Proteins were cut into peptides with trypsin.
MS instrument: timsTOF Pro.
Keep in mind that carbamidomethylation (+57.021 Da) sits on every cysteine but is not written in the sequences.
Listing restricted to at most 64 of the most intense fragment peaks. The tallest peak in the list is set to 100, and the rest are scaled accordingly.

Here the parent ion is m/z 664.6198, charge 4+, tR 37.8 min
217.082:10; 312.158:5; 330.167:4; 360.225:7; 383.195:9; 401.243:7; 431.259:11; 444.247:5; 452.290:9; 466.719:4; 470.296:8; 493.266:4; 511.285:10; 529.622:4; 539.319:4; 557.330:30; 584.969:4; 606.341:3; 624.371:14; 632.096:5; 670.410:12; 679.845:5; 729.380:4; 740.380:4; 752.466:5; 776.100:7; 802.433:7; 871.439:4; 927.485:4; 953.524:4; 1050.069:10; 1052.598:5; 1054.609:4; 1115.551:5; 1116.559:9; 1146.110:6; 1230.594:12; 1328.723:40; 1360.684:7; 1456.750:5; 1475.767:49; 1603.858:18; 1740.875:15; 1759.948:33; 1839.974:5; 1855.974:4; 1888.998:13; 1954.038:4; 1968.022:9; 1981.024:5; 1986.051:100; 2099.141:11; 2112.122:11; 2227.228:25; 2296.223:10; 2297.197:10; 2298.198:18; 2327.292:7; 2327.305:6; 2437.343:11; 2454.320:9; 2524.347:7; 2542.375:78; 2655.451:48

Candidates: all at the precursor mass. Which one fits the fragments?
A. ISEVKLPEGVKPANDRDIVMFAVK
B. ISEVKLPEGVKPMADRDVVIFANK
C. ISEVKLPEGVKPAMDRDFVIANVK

The answer is ISEVKLPEGVKPAMDRDFVIANVK, option C.

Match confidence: firm, 99%
Matched peaks:
360.225  y3 +NVK
431.259  y4 +A
1475.767  y13
1603.858  y14 +K
802.433  y14^2
1759.948  y16 +GV
1888.998  y17 +E
1986.051  y18 +P
2099.141  y19 +L
1050.069  y19^2
2227.228  y20 +K
776.100  y21^3 +V
2542.375  y23 +SE
330.167  b3 +ISE
557.330  b5 +VK
670.410  b6 +L
953.524  b9 +PEG
1052.598  b10 +V
2112.122  b19
2296.223  b21 +IA
444.247  y8-H2O^2
1360.684  y12-H2O
729.380  y13-H2O^2
1968.022  y18-H2O
2437.343  y22-H2O
2524.347  y23-H2O
312.158  b3-H2O
539.319  b5-H2O
2655.451  parent
217.082  internal SE
383.195  internal PEGV
470.296  internal EVKL
511.285  internal PEGVK